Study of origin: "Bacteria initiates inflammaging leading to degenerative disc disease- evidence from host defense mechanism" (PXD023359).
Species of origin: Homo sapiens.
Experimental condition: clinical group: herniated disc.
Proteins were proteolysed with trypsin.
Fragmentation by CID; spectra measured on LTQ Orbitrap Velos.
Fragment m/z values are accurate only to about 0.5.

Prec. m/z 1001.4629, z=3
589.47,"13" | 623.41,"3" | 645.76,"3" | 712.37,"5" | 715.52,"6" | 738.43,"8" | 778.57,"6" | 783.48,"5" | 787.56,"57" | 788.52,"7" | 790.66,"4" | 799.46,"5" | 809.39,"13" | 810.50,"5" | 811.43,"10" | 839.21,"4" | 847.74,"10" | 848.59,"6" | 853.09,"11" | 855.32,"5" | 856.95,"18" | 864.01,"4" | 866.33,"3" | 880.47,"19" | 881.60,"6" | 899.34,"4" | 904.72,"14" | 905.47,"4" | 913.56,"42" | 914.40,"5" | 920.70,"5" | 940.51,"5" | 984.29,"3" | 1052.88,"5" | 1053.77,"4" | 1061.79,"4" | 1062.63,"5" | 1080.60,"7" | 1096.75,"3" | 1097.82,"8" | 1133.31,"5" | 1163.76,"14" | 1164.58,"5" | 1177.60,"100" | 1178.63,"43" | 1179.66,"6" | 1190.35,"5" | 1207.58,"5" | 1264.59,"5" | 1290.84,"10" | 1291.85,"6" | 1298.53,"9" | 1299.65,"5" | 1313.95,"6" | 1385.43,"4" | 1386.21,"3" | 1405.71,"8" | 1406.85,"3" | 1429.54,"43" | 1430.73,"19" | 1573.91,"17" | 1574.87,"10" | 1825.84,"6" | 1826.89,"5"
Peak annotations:
623.41	y5
738.43	y6 +D
809.39	y7 +A
880.47	y8 +A
1080.60	y10 +SL
1177.60	y11 +P
589.47	y11^2+
1290.84	y12 +L
1405.71	y13 +D
1573.91	y15 +PA
787.56	y15^2+
853.09	y16^2+ +M
1096.75	y20^2+
712.37	b6
811.43	b7 +V
940.51	b8 +E
1298.53	b11 +NDE
1429.54	b12 +M
715.52	b12^2+
799.46	b14^2+ +PA
856.95	b15^2+ +D
1825.84	b16 +L
913.56	b16^2+
1097.82	b20^2+
778.57	y15-H2O^2+
847.74	b15-H2O^2+
904.72	b16-H2O^2+ or b16-NH3^2+
810.50	y7 M+1
881.60	y8 M+1
1178.63	y11 M+1
1291.85	y12 M+1
1299.65	b11 M+1
1406.85	y13 M+1
1430.73	b12 M+1
1574.87	y15 M+1
1826.89	b16 M+1
Possible sequences: {"SHC[Carbamidomethyl]IAE[Methyl]VENDEMPADLPSLAADFVE[Methyl]SK": "favoured, 75%", "other": "outside chance, 25%"}